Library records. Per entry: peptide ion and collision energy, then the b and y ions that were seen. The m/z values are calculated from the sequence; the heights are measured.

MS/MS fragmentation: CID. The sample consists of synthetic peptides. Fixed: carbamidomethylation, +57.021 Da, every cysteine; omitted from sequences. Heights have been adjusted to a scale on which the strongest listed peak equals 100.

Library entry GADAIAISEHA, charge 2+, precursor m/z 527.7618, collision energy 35
227.114,6 <y2>
244.093,5 <b3>
314.158,2 <y6(2+)>
315.130,16 <b4>
356.156,15 <y3>
370.701,3 <y7(2+)>
406.219,2 <y8(2+)>
428.214,59 <b5>
443.188,73 <y4>
463.733,10 <y9(2+)>
483.238,73 <b10(2+)>
499.251,42 <b6>
556.273,43 <y5>
612.335,64 <b7>
627.310,100 <y6>
699.367,18 <b8>
740.394,22 <y7>
811.431,5 <y8>
828.410,4 <b9>
926.458,5 <y9>
965.469,4 <b10>

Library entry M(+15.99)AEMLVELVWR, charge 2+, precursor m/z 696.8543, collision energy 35
219.080,11 <b2>
348.122,28 <b3>
361.198,78 <y2>
460.267,53 <y3>
479.163,24 <b4>
523.297,2 <y8(2+)>
573.351,48 <y4>
587.818,1 <y9(2+)>
592.247,63 <b5>
623.337,3 <y10(2+)>
702.393,43 <y5>
801.462,100 <y6>
820.358,37 <b7>
914.546,57 <y7>
933.442,39 <b8>
1032.510,68 <b9>
1045.586,56 <y8>
1174.629,23 <y9>
1218.590,14 <b10>
1245.666,4 <y10>

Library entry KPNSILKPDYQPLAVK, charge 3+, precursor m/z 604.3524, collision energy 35
226.155,4 <b2>
246.181,5 <y2>
317.218,3 <y3>
340.198,1 <b3>
409.742,1 <y7(2+)>
427.230,1 <b4>
430.302,2 <y4>
439.777,3 <b8(2+)>
497.290,27 <b9(2+)>
515.782,90 <y9(2+)>
527.355,28 <y5>
540.314,10 <b5>
578.822,3 <b10(2+)>
579.830,7 <y10(2+)>
636.372,12 <y11(2+)>
642.851,17 <b11(2+)>
653.398,38 <b6>
655.414,5 <y6>
691.377,5 <b12(2+)>
692.914,3 <y12(2+)>
736.430,15 <y13(2+)>
747.919,7 <b13(2+)>
781.493,41 <b7>
783.438,32 <b14(2+)>
793.451,27 <y14(2+)>
818.477,33 <y7>
832.972,21 <b15(2+)>
841.977,100 <y15(2+)>
933.504,10 <y8>
993.573,2 <b9>
1030.557,39 <y9>
1156.636,3 <b10>
1158.652,2 <y10>
1284.695,2 <b11>

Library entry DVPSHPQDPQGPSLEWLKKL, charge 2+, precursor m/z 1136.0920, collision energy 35
536.246,8 <b5>
687.455,4 <y5>
698.403,1 <y12(2+)>
761.358,16 <b7>
816.498,2 <y6>
868.473,7 <y15(2+)>
876.385,68 <b8>
885.908,1 <b16(2+)>
929.582,1 <y7>
937.002,5 <y16(2+)>
942.450,5 <b17(2+)>
973.437,2 <b9>
980.518,2 <y17(2+)>
1006.497,2 <b18(2+)>
1016.614,1 <y8>
1029.044,44 <y18(2+)>
1070.545,22 <b19(2+)>
1078.579,58 <y19(2+)>
1101.496,4 <b10>
1113.667,5 <y9>
1158.517,2 <b11>
1170.688,4 <y10>
1395.799,100 <y12>
1455.686,2 <b14>
1510.826,3 <y13>
1584.729,4 <b15>
1735.938,18 <y15>
1770.808,2 <b16>
1883.892,3 <b17>

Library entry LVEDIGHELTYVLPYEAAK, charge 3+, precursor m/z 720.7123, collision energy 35
339.676,7 <y6(2+)>
396.219,8 <y7(2+)>
445.753,1 <y8(2+)>
503.764,2 <b9(2+)>
527.284,4 <y9(2+)>
554.288,5 <b10(2+)>
570.313,2 <b5>
577.808,3 <y10(2+)>
581.293,2 <y5>
627.335,24 <b6>
635.819,41 <b11(2+)>
678.346,100 <y6>
685.354,84 <b12(2+)>
741.896,39 <b13(2+)>
791.430,48 <y7>
890.498,11 <y8>
974.489,6 <y17(2+)>
1006.520,2 <b9>
1007.512,5 <b18(2+)>
1053.562,3 <y9>
1107.568,7 <b10>
1154.609,1 <y10>
1270.631,9 <b11>
1369.700,5 <b12>
1482.784,1 <b13>

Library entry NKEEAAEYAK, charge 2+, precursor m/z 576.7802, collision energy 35
218.150,3 <y2>
243.145,13 <b2>
372.188,17 <b3>
381.213,14 <y3>
468.209,2 <b8(2+)>
501.230,7 <b4>
503.727,2 <b9(2+)>
510.256,11 <y4>
519.759,26 <y9(2+)>
581.293,2 <y5>
643.305,4 <b6>
652.330,23 <y6>
772.347,9 <b7>
781.373,57 <y7>
910.415,100 <y8>
935.411,5 <b8>
1006.448,9 <b9>

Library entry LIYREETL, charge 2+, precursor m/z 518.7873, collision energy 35
227.175,25 <b2>
233.150,14 <y2>
362.192,1 <y3>
390.239,2 <b3>
402.716,2 <b6(2+)>
405.703,2 <y6(2+)>
453.240,29 <b7(2+)>
462.245,4 <y7(2+)>
491.235,3 <y4>
546.340,5 <b4>
647.336,7 <y5>
675.382,4 <b5>
804.425,29 <b6>
810.399,100 <y6>
905.473,28 <b7>
923.483,3 <y7>

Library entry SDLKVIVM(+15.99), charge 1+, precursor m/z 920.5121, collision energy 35
265.122,1 <y2>
316.150,2 <b3>
378.206,1 <y3>
444.245,12 <b4>
477.274,6 <y4>
543.314,52 <b5>
605.369,5 <y5>
656.398,67 <b6>
718.453,57 <y6>
755.466,100 <b7>